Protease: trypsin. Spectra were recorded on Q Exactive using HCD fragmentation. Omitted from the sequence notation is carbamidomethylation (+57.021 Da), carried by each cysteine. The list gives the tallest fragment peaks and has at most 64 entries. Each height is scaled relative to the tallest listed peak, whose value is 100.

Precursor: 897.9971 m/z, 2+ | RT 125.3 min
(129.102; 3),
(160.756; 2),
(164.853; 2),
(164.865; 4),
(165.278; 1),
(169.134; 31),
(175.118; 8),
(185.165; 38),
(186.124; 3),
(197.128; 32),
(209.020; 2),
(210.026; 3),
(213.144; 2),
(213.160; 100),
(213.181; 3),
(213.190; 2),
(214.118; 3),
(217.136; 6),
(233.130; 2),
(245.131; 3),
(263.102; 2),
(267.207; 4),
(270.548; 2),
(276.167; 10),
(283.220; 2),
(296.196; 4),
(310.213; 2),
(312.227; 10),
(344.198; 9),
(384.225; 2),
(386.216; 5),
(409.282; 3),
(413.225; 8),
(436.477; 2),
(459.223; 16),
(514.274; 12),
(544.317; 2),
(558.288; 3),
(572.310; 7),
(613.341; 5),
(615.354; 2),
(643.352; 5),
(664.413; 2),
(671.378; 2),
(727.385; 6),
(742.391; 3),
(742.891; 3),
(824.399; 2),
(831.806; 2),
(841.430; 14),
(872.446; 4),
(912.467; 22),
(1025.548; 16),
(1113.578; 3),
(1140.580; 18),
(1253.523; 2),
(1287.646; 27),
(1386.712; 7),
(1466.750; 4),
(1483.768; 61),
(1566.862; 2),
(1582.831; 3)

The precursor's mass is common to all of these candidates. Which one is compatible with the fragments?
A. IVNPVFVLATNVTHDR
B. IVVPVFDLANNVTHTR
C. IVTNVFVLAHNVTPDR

IVVPVFDLANNVTHTR (B).

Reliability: almost certain, 99%
Assigned peaks:
169.134 internal VP-CO
175.118 y1
185.165 a2
186.124 internal NV-CO
197.128 internal VP
213.160 b2
214.118 internal NV
263.102 internal FD
276.167 y2
296.196 internal VVP
312.227 b3
344.198 internal PVF
409.282 b4
413.225 y3
459.223 internal PVFD
514.274 y4
572.310 internal PVFDL
613.341 y5
727.385 y6
742.391 y13^2+
742.891 y13^2+ isotope
824.399 y7-NH3
841.430 y7
912.467 y8
1025.548 y9
1140.580 y10
1287.646 y11
1386.712 y12
1466.750 y13-NH3
1483.768 y13
1582.831 y14